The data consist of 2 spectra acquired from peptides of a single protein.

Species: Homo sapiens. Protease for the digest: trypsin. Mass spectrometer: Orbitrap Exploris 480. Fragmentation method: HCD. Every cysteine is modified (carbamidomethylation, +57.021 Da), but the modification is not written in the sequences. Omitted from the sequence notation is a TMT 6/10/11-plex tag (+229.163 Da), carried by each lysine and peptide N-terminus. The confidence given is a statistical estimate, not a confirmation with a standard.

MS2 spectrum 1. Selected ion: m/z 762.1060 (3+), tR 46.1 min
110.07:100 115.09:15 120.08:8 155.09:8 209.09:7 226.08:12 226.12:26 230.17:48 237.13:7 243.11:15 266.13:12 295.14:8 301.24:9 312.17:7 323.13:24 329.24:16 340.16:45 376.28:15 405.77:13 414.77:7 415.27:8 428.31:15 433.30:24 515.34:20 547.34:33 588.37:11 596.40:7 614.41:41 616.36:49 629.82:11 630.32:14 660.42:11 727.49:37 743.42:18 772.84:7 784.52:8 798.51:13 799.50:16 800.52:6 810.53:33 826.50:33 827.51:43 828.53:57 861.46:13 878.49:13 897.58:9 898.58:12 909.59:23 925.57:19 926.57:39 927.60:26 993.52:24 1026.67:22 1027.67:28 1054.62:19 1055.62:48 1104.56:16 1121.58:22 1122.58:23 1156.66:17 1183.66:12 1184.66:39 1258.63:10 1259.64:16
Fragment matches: Imm-H (110.07), whole tag (230.17), internal VH (237.13), internal HQ (266.13), a1 (301.24), b1 (329.24), y1 (376.28), b2 (428.31), y2 (433.30), b3 (515.34), y3 (547.34), b4-H2O (596.40), b4 (614.41), y8 2+ (629.82), y8 2+ M+1 (630.32), y4 (660.42), b5 (727.49), b6-H2O (810.53), b6 (828.53), y5-NH3 (861.46), y5 (878.49), b7-H2O (909.59), b7 (927.60), y6 (993.52), b8 (1026.67), b8 M+1 (1027.67), y7-NH3 (1104.56), y7 (1121.58), y7 M+1 (1122.58), y8 (1258.63)
Match: VVSVLTVVHQDW[Dioxidation]LNGK (0.90)

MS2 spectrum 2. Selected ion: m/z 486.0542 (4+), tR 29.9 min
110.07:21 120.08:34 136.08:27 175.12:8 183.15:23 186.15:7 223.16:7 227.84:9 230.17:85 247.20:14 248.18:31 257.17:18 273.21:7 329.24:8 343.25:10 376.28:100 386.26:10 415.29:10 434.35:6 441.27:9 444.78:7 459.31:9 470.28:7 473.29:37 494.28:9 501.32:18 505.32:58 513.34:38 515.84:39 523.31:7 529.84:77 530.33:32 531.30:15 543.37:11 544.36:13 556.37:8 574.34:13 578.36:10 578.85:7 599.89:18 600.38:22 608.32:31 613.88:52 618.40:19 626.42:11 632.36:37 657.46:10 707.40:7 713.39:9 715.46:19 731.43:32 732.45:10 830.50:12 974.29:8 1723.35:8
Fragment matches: whole tag (230.17), b1 (329.24), y1 (376.28), b4 2+ (444.78), b5 2+ (473.29), y2 (505.32), b6 2+ (529.84), b3 (531.30), b7 2+ (578.36), b8 2+ (613.88), y3 (618.40), y4 (715.46)
Match: VSN[Deamidated]KGLPAPIEK (0.98)

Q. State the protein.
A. Immunoglobulin heavy constant gamma 2 (IGHG2, P01859).

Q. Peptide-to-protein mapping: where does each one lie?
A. VVSVLTVVHQDWLNGK (181-196), VSNKGLPAPIEK (202-213).

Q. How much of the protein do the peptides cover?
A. The coverage comes to 28 of 395 residues, or 7%.